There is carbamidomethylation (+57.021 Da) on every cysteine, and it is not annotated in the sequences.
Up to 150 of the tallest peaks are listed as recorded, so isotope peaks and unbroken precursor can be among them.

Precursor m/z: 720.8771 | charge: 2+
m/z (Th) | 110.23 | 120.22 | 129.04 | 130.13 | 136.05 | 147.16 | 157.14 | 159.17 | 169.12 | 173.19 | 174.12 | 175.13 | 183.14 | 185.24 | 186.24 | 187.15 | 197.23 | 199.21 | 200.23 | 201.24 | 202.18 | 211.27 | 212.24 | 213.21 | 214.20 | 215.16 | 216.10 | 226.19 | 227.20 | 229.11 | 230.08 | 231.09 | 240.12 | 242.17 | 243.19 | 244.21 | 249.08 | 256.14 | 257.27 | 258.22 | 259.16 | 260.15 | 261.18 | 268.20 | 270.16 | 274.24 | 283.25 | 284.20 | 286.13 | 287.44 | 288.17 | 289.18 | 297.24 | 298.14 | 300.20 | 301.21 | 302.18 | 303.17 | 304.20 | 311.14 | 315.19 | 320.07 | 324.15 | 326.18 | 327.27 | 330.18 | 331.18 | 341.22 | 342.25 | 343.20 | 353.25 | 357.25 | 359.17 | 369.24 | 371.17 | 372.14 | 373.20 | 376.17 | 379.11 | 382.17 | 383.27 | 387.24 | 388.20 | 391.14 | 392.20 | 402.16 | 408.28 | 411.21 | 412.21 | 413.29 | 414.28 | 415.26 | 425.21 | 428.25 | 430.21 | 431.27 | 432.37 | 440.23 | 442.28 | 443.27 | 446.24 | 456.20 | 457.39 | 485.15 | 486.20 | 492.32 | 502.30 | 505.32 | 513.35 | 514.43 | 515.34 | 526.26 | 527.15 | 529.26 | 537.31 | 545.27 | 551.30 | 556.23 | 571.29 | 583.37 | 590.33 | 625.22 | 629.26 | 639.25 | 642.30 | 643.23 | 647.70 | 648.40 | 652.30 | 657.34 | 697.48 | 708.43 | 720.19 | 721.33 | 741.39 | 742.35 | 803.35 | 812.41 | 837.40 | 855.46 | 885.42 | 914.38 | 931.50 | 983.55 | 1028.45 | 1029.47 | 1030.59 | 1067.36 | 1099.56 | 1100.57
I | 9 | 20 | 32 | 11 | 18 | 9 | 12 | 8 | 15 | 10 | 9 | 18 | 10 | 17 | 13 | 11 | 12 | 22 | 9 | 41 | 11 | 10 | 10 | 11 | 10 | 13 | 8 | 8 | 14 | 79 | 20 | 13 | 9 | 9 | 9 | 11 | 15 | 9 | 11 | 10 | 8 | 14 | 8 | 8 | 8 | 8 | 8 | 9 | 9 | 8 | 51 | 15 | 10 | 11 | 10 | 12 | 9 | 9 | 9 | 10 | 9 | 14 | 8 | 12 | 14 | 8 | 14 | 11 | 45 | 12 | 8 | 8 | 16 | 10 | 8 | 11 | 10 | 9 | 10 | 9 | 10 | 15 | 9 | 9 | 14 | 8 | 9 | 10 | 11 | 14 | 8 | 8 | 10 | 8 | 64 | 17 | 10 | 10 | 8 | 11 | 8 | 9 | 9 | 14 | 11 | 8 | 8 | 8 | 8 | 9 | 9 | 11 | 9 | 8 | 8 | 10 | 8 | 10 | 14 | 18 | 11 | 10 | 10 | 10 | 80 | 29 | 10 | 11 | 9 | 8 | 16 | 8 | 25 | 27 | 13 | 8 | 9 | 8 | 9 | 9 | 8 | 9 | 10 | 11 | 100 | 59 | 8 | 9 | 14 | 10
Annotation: 175.13 (y1), 359.17 (y3), 430.21 (y4), 545.27 (y5), 642.30 (y6), 741.39 (y7), 931.50 (y8), 1028.45 (y9), 1099.56 (y10), 229.11 (b2), 342.25 (b3), 413.29 (b4), 341.22 (y3-H2O), 412.21 (y4-H2O), 324.15 (b3-H2O), 492.32 (b5-H2O), 201.24 (a2), 431.27 (y4 isotope), 643.23 (y6 isotope), 1029.47 (y9 isotope), 1100.57 (y10 isotope)
Peptide: DLLAPW[Trp->Kynurenin]VPDAPSR (confidence 90%)
Formula: C65H101N17O20 | Calculated monoisotopic mass: 1439.7409 Da | Precursor mass error: -0.9 ppm | Matched intensity: 31% | Bonds covered: 10 of 12 | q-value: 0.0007 | Organism: Escherichia coli | Order not shown by the fragments: D1-L2, P11-S12

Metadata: Sample origin: Escherichia coli. The protease used was trypsin. Precursors were fragmented using HCD; instrument: Orbitrap Fusion Lumos. Fragment tolerance: 0.5 m/z.